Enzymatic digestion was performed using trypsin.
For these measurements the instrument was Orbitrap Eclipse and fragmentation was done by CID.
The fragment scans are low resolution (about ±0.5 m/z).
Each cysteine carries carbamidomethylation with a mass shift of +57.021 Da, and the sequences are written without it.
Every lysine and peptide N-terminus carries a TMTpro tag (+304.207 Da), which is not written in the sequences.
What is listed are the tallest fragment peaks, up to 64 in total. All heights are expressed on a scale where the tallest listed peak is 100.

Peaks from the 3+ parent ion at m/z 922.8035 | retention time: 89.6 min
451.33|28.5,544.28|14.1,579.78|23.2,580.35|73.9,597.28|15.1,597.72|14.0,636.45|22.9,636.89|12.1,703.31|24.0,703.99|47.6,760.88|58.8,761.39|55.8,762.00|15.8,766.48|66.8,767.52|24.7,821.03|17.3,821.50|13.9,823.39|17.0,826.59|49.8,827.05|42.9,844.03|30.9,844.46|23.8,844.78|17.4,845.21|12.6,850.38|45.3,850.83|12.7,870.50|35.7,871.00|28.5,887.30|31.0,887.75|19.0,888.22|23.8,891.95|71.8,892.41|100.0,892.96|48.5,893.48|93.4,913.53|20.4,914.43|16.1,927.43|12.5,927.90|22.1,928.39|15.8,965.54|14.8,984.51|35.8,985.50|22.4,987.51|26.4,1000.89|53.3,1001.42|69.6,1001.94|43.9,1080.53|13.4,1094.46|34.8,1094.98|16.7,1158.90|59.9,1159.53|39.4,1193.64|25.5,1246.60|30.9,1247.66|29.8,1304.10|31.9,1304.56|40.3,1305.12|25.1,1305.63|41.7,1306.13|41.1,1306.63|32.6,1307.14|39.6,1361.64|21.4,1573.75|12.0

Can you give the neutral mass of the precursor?
2765.389 Da, obtained as 3 × (m/z − 1.00728).

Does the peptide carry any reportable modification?
No, nothing to report.

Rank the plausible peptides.
YRPELTEPDDFDAFWEK (almost certain, 99%)

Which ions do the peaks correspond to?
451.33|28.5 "y1",544.28|14.1 "unassigned",579.78|23.2 "unassigned",580.35|73.9 "y2",597.28|15.1 "b7++",597.72|14.0 "unassigned",636.45|22.9 "unassigned",636.89|12.1 "b8-H2O++",703.31|24.0 "b9++ or b3-H2O",703.99|47.6 "unassigned",760.88|58.8 "b10++",761.39|55.8 "unassigned",762.00|15.8 "unassigned",766.48|66.8 "y3",767.52|24.7 "y3 M+1",821.03|17.3 "unassigned",821.50|13.9 "unassigned",823.39|17.0 "unassigned",826.59|49.8 "unassigned",827.05|42.9 "unassigned",844.03|30.9 "unassigned",844.46|23.8 "unassigned",844.78|17.4 "unassigned",845.21|12.6 "unassigned",850.38|45.3 "b4",850.83|12.7 "unassigned",870.50|35.7 "unassigned",871.00|28.5 "unassigned",887.30|31.0 "unassigned",887.75|19.0 "unassigned",888.22|23.8 "unassigned",891.95|71.8 "unassigned",892.41|100.0 "b12++",892.96|48.5 "unassigned",893.48|93.4 "unassigned",913.53|20.4 "y4",914.43|16.1 "unassigned",927.43|12.5 "unassigned",927.90|22.1 "b13++",928.39|15.8 "unassigned",965.54|14.8 "unassigned",984.51|35.8 "y5",985.50|22.4 "y5 M+1",987.51|26.4 "unassigned",1000.89|53.3 "unassigned",1001.42|69.6 "b14++",1001.94|43.9 "unassigned",1080.53|13.4 "unassigned",1094.46|34.8 "b15++",1094.98|16.7 "unassigned",1158.90|59.9 "b16++",1159.53|39.4 "unassigned",1193.64|25.5 "b7",1246.60|30.9 "y7",1247.66|29.8 "y7 M+1",1304.10|31.9 "unassigned",1304.56|40.3 "unassigned",1305.12|25.1 "unassigned",1305.63|41.7 "unassigned",1306.13|41.1 "unassigned",1306.63|32.6 "unassigned",1307.14|39.6 "unassigned",1361.64|21.4 "y8",1573.75|12.0 "y10"

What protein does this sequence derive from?
Putative esterase (KY5_7363, A0A291QL08), residues 14 to 30.

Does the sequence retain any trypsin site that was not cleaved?
No missed sites.